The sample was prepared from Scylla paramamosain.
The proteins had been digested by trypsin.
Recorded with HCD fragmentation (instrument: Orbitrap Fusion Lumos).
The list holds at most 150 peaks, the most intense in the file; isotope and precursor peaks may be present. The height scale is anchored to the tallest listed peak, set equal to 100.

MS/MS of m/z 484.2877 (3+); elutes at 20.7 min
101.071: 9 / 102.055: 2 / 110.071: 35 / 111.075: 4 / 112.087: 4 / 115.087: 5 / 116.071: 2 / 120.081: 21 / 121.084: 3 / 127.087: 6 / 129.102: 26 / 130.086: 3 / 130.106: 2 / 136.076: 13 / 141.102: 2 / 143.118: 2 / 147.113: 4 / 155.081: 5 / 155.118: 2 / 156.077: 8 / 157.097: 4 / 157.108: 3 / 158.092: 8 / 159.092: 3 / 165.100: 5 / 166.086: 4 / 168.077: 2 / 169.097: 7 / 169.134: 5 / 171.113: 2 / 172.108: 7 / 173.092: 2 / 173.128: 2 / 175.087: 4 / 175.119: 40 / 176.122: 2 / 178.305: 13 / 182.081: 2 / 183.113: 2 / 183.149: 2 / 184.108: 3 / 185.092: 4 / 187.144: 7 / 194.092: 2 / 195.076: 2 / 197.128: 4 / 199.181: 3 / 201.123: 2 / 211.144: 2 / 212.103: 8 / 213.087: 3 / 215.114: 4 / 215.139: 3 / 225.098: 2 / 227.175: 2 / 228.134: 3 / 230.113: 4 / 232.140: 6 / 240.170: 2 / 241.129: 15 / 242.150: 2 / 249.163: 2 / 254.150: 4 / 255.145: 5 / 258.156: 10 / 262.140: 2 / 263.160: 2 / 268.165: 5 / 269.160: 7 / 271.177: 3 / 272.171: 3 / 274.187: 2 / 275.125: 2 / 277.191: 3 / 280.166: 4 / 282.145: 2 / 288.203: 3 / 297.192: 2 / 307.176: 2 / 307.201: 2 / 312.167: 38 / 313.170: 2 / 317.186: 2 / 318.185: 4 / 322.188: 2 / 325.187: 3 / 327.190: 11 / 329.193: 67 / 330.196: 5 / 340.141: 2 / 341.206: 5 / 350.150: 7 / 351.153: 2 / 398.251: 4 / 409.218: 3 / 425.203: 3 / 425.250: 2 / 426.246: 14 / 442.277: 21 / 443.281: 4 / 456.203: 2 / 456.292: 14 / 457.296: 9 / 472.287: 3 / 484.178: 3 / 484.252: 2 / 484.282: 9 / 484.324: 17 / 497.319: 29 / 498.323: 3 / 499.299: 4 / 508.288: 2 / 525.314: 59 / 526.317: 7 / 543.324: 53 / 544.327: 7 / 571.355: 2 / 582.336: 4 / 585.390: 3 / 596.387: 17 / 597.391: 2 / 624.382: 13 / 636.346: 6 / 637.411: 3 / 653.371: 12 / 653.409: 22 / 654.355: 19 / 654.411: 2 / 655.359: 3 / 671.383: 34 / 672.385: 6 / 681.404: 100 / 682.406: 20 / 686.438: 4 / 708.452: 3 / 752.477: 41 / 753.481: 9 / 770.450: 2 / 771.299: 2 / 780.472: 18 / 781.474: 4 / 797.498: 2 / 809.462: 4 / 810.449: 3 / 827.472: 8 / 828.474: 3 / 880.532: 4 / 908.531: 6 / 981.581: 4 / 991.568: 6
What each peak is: immonium Q = 101.07; immonium R-NH3 = 112.09; int(PG-CO) = 127.09; int(VG-CO) = 129.10; int(VG-CO) M+1 = 130.11; int(PA-CO) = 141.10; int(AV-CO) = 143.12; int(PG) = 155.08; int(VG) = 157.10; y1-H2O+ = 157.11; y1-NH3+ = 158.09; y3++ = 165.10; int(PA) = 169.10; int(AV) = 171.11; y1+ = 175.12; y1+ M+1 = 176.12; int(LP-CO) = 183.15; int(TL-CO) = 187.14; int(TL-H2O) = 197.13; int(LP) = 211.14; int(QT-H2O) = 212.10; y2-NH3+ = 215.11; int(TL) = 215.14; int(VQ) = 228.13; int(QT) = 230.11; y2+ = 232.14; b2-NH3+ = 241.13; b2+ = 258.16; b5++ = 263.16; int(PAV) = 268.17; y3-NH3+ = 312.17; y3-NH3+ M+1 = 313.17; y6-H2O++ = 327.19; y3+ = 329.19; y3+ M+1 = 330.20; b7++ = 341.21; a4+ = 398.25; b4-NH3+ = 409.22; y4-NH3+ = 425.25; b4+ = 426.25; y4+ = 442.28; y4+ M+1 = 443.28; a5+ = 497.32; a5+ M+1 = 498.32; b5-NH3+ = 508.29; b5+ = 525.31; b5+ M+1 = 526.32; y5+ = 543.32; y5+ M+1 = 544.33; a6+ = 596.39; a6+ M+1 = 597.39; b6+ = 624.38; y6-H2O+ = 653.37; a7+ = 653.41; y6-NH3+ = 654.36; a7+ M+1 = 654.41; y6-NH3+ M+1 = 655.36; y6+ = 671.38; y6+ M+1 = 672.39; b7+ = 681.40; b7+ M+1 = 682.41; a8+ = 752.48; a8+ M+1 = 753.48; y7+ = 770.45; b8+ = 780.47; b8+ M+1 = 781.47; y8-H2O+ = 809.46; y8-NH3+ = 810.45; y8+ = 827.47; y8+ M+1 = 828.47; a9+ = 880.53; b9+ = 908.53; b10-H2O+ = 991.57
Peptide: TRPAVVGVQTLPGR
How sure: almost certain, 99%
Calculated mass: 1449.8416 Da
Backbone bonds with an ion: 11 of 13
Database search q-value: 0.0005
Precursor neutral mass: 1449.841 Da
Cleavage: one end was not made by the enzyme